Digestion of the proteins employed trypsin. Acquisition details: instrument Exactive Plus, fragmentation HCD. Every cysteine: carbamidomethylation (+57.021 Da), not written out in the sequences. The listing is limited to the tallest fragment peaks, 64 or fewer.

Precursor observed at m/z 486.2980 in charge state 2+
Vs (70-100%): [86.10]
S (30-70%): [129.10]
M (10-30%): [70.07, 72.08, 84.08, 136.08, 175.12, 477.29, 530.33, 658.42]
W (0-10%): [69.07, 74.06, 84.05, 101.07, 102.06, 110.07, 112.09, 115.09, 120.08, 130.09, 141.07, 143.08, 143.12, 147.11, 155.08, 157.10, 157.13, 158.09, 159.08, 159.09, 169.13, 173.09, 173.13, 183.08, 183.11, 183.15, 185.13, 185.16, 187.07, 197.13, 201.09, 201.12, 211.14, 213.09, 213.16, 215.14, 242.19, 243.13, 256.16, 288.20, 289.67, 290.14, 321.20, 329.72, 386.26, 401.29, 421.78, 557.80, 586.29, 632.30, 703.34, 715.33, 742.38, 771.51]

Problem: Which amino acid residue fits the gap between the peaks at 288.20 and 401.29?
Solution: The spacing comes out at 113.09. That corresponds to leucine or isoleucine (L/I), residue mass 113.08.

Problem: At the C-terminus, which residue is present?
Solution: R, that is, arginine.

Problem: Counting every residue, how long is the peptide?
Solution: Number of residues: 8.

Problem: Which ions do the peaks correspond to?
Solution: y1 (175.12), y2 (288.20), y3 (401.29), y4 (530.33), y5 (658.42), y5^2 (329.72), y6 (771.51), y6^2 (386.26), y7^2 (421.78), b2 (201.09), y1-NH3 (158.09), y5-NH3^2 (321.20), b2-H2O (183.08), a1 (102.06), a2 (173.09), prec-H2O^2 (477.29), AL-CO internal (157.13), AL internal (185.13), EI-CO internal (215.14), LK internal (242.19), EI internal (243.13), immonium E-H2O (84.05), immonium K-NH3 (84.08), immonium L/I (86.10), immonium R-NH3 (112.09)

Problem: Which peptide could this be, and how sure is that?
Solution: EALKEIIR
Confidence: 99%

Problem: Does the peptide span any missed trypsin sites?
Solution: missed=1; after K4.

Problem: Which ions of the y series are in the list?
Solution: y1, y2, y3, y4, y5, y6 and y7.

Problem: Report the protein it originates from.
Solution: Hemerythrin HHE cation binding domain protein (Moth_1931, Q2RH59), residues 13 to 20 (not unique: other genes encoding it, 3).